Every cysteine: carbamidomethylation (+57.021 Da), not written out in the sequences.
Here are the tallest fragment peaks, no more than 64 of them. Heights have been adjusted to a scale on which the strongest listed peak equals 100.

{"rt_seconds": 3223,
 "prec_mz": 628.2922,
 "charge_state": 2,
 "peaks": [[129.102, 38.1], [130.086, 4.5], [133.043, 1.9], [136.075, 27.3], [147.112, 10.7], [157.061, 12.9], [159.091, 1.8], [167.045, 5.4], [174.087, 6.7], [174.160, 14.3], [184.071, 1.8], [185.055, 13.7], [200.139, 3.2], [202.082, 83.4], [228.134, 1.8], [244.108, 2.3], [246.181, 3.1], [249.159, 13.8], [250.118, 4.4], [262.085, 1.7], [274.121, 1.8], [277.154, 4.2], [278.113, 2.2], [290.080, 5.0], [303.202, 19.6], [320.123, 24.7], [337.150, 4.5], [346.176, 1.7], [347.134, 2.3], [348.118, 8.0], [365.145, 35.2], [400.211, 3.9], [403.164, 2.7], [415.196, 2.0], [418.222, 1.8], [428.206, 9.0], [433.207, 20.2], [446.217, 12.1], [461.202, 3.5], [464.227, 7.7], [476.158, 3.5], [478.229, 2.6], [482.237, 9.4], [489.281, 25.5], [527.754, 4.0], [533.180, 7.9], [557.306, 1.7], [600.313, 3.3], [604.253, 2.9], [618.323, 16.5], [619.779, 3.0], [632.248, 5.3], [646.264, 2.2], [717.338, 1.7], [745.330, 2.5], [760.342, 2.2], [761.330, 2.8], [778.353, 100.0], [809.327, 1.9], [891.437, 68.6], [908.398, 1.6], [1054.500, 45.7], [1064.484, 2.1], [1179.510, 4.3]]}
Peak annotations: 147.112 is y1, 246.181 is y2, 303.202 is y3, 489.281 is y4, 618.323 is y5, 778.353 is y6, 891.437 is y7, 1054.500 is y8, 527.754 is y8 2+, 202.082 is b2, 365.145 is b3, 478.229 is b4, 129.102 is y1-H2O, 130.086 is y1-NH3, 600.313 is y5-H2O, 760.342 is y6-H2O, 761.330 is y6-NH3, 184.071 is b2-H2O, 185.055 is b2-NH3, 347.134 is b3-H2O, 348.118 is b3-NH3, 461.202 is b4-NH3, 174.087 is a2, 337.150 is a3, 619.779 is precursor-NH3 2+, 244.108 is int. WG, 249.159 is int. YL-CO, 250.118 is int. NY-CO, 262.085 is int. CE-CO, 274.121 is int. LC, 277.154 is int. YL, 278.113 is int. NY, 290.080 is int. CE, 403.164 is int. LCE, 476.158 is int. CEW, 533.180 is int. CEWG, 133.043 is immonium C(cam), 136.075 is immonium Y, 159.091 is immonium W
Best match: SNYLCEWGVK [99%]
PTMs: only the fixed ones; Matched intensity: 79%; Backbone bonds with an ion: 8 of 9; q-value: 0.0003; Protein: Secreted beta-glucosidase SUN41 (SUN41, Q59NP5); Position in protein: 249-258; Organism: Candida albicans; Measured neutral mass: 1254.570 Da

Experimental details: The sample material stems from Candida albicans. Biofilm EVs (20 µg protein) lysed in SDS with sonication, TCA precipitated, SP3 bead cleanup, DTT/IAA, Trypsin/Lys-C digestion; nanoLC (PepMap C18) coupled to Q Exactive, data-dependent MS/MS, Mascot search against Swiss-Prot Fungi. Conditions of this sample: strain: SC5314; material: biofilm-derived extracellular vesicles; medium: RPMI 1640 with HEPES; time: 48 h biofilm growth. Proteins were subjected to digestion with trypsin. Instrument | Q Exactive HF.